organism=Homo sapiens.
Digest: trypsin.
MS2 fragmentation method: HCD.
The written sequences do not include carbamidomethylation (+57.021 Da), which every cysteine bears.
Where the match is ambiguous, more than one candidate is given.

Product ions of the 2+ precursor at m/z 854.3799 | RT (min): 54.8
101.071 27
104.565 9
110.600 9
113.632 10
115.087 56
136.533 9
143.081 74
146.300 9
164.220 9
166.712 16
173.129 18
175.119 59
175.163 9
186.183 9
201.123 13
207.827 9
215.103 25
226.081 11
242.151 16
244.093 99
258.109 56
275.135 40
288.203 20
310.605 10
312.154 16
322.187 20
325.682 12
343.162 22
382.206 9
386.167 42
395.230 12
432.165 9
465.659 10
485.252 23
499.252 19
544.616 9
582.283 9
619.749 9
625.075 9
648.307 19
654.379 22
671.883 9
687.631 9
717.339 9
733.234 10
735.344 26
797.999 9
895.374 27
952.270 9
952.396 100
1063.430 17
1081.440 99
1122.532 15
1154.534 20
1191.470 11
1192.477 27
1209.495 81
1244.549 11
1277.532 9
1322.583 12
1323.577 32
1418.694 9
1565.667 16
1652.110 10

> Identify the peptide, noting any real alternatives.
(+43.01)-VDQLQEGCSYYFR
P(correct): 99%

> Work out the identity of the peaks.
101.071: imm Q | 115.087: a1 | 143.081: b1 | 175.119: y1 | 242.151: int. QL | 244.093: int. DQ | 258.109: b2 | 322.187: y2 | 386.167: b3 | 485.252: y3 | 499.252: b4 | 648.307: y4 | 717.339: y5-H2O | 735.344: y5 | 895.374: y6 | 952.396: y7 | 1063.430: y8-H2O | 1081.440: y8 | 1192.477: y9-NH3 | 1209.495: y9 | 1322.583: y10 | 1565.667: y12

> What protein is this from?
Titin (TTN, Q8WZ42), residues 22939 to 22951.

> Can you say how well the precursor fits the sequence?
Compared with the calculated m/z (854.3752), the error amounts to +5.5 ppm.

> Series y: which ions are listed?
y1, y2, y3, y4, y5, y6, y7, y8, y9, y10 and y12.